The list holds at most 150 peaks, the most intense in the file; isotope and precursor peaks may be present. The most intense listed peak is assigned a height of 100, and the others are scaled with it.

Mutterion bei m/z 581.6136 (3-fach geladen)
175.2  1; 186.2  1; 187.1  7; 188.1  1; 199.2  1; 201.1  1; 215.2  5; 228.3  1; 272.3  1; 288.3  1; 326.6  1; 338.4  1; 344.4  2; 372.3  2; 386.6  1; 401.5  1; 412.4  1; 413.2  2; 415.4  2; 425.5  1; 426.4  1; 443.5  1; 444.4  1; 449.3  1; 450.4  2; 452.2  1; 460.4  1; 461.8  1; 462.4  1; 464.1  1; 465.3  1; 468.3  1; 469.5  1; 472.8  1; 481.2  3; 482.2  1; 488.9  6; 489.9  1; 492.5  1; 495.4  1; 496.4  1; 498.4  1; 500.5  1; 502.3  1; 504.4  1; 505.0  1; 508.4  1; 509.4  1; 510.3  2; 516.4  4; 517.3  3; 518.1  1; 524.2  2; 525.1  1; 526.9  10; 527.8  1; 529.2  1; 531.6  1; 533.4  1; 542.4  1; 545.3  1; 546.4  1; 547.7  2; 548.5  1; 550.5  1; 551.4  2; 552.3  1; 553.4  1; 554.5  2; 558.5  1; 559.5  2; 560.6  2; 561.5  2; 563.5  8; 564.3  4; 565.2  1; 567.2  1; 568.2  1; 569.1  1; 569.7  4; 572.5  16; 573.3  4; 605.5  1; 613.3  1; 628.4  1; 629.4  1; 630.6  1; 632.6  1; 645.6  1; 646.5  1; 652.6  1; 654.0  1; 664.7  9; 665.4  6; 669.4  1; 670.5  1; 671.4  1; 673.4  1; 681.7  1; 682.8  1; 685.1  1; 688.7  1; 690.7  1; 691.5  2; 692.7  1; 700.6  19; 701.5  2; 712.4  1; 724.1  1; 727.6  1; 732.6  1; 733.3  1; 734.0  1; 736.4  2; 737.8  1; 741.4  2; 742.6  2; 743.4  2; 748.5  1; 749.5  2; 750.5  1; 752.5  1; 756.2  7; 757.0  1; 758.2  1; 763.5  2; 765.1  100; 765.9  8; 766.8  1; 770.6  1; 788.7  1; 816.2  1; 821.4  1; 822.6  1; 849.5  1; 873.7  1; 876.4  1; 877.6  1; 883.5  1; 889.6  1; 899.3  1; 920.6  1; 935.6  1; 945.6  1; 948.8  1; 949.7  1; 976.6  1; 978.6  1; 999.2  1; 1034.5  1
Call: TLEAYLGM[Oxidation]DKDSIDR, 99%
Precursor mass error: -0.2 ppm
Share of listed intensity explained: 43%
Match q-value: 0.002
Stretches of unproven order: T1-L2, Y5-L6, G7-K10, D11-R15
Ions assigned: 526.9 = y9++; 664.7 = y11++; 700.6 = y12++; 765.1 = y13++; 215.2 = b2; 569.7 = b10++; 187.1 = a2

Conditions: Species listed for the study: Bathymodiolus thermophilus and Bathymodiolus azoricus. Conditions of this sample: material: gill tissue. The digestion used trypsin. Fragments were measured at unit resolution, so match them within 0.5 m/z.